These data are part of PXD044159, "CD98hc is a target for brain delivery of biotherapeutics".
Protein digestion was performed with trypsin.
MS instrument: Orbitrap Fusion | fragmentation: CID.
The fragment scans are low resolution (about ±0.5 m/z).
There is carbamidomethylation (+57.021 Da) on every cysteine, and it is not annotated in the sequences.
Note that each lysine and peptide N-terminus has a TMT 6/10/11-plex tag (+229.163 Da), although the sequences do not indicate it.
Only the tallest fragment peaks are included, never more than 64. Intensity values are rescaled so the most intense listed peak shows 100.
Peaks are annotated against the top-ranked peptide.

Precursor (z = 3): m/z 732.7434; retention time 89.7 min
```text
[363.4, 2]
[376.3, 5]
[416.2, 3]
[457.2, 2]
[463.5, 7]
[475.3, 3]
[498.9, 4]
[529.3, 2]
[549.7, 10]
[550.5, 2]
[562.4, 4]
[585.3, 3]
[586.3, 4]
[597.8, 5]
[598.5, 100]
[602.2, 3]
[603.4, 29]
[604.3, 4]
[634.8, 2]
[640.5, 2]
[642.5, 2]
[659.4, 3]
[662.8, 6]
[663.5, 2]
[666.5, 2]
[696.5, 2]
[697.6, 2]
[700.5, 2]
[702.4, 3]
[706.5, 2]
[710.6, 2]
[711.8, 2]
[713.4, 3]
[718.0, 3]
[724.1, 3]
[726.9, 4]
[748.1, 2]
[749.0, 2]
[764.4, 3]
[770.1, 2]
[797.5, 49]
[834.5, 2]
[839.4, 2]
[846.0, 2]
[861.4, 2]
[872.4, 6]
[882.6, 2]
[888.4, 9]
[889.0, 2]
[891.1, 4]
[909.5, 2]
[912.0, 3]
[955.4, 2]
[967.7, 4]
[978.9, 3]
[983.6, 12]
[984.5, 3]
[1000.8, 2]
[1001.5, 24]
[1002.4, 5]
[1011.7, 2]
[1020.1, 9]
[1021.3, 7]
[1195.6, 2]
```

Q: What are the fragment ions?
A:
- 376.3: y1
- 416.2: b1
- 475.3: y2
- 529.3: b2
- 549.7: y8-H2O^2
- 585.3: y3-H2O
- 586.3: y3-NH3
- 598.5: b8^2
- 603.4: y3
- 604.3: y3 M+1
- 662.8: b9^2
- 797.5: b12^2
- 834.5: y13^2
- 861.4: b13^2
- 872.4: y6
- 891.1: y14^2
- 909.5: b5-NH3
- 983.6: y7-H2O
- 1001.5: y7
- 1002.4: y7 M+1
- 1195.6: b8

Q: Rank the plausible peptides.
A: WLLQRPGDEGPDQVK 0.99

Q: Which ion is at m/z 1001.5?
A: m/z 1001.5: y7, the last 7 residues (EGPDQVK), charge 1+.